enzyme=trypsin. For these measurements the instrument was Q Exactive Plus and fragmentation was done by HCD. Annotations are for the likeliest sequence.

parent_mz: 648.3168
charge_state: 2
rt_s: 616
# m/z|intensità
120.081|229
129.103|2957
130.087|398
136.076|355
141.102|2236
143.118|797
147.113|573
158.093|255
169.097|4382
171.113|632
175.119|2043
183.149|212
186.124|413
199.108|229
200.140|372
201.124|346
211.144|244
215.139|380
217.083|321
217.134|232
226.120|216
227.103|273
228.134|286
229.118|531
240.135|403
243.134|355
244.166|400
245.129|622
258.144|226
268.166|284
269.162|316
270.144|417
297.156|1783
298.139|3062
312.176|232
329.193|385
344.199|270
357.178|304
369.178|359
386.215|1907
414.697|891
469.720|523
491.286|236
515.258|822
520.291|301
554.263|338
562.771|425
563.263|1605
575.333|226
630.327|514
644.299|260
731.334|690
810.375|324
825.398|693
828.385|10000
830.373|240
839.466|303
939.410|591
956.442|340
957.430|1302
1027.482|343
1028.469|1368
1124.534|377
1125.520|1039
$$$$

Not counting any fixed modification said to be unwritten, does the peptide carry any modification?
Yes. Present: deamidation on Q5.

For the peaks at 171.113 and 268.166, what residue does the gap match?
The step is 97.053; proline (P) has residue mass 97.053 and matches it.

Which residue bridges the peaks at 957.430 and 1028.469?
The observed gap, 71.039, agrees with the residue mass of alanine (A), 71.037.

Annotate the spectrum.
141.102 [int. AP-CO], 143.118 [a2+], 158.093 [y1-NH3+], 169.097 [int. AP], 171.113 [b2+], 175.119 [y1+], 199.108 [int. Q(+0.98)P-CO], 217.083 [int. SE], 227.103 [int. Q(+0.98)P], 240.135 [int. APA], 268.166 [b3+], 298.139 [int. PAQ(+0.98)], 329.193 [y3+], 369.178 [int. APAQ(+0.98)], 386.215 [y4+], 414.697 [y8++], 515.258 [y5+], 554.263 [y11-H2O++], 563.263 [y11++], 644.299 [y6+], 731.334 [y7+], 810.375 [y8-H2O+], 828.385 [y8+], 939.410 [y9-H2O+], 957.430 [y9+], 1028.469 [y10+], 1125.520 [y11+]

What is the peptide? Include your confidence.
- VAPAQ(+0.98)PSEEGPGR - 99%

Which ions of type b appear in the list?
b2 and b3.

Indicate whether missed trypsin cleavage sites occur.
Zero.

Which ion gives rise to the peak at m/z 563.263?
At m/z 563.263 the ion is y11++, which denotes the last 11 residues (PAQPSEEGPGR), charge 2+.